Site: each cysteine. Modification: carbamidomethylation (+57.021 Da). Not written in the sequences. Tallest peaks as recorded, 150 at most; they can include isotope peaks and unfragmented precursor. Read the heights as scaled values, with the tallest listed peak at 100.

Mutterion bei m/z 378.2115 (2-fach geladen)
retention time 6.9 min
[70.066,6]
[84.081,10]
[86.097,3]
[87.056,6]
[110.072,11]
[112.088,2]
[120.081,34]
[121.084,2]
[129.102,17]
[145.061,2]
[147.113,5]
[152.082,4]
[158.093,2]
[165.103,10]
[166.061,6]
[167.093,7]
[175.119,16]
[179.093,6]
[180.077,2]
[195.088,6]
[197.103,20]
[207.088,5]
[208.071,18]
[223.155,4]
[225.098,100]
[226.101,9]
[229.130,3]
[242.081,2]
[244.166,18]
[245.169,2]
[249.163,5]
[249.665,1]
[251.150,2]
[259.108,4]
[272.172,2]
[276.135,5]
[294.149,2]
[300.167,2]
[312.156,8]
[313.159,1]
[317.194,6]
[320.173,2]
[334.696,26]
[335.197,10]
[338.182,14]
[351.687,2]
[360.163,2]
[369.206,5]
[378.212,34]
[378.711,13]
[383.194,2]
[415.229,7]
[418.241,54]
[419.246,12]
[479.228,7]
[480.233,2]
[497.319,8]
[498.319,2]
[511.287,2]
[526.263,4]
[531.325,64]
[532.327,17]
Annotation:
225.098 → b2+
531.325 → y5+
418.241 → y4+
378.212 → precursor++
334.696 → y6++
197.103 → a2+
532.327 → y5+ iso1
175.119 → y1+
338.182 → b3+
378.711 → precursor++ iso1
419.246 → y4+ iso1
110.072 → immonium H
335.197 → y6++ iso1
226.101 → b2+ iso1
317.194 → y3+
207.088 → b2-H2O+
369.206 → precursor-H2O++
223.155 → internal HI-CO
86.097 → immonium L/I
229.130 → y2-NH3+
251.150 → internal HI
320.173 → b3-H2O+
158.093 → y1-NH3+
112.088 → immonium R-NH3
300.167 → y3-NH3+
Peptide matches: {"SHITAAR": "almost certain, 99%"}
PTMs: none
Formula: C31H54N12O10
Monoisotopic mass: 754.4086 Da
Error: -0.2 ppm
Explained intensity: 65%
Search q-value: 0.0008
Taxon: Nasonia vitripennis
Measured neutral mass: 754.408 Da
Stretches of unproven order: none

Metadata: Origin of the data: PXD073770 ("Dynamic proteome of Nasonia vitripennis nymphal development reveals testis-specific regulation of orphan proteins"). Species of origin: Nasonia vitripennis. The protein sample was treated with trypsin for digestion. Measurements were performed with Q Exactive HF as the instrument.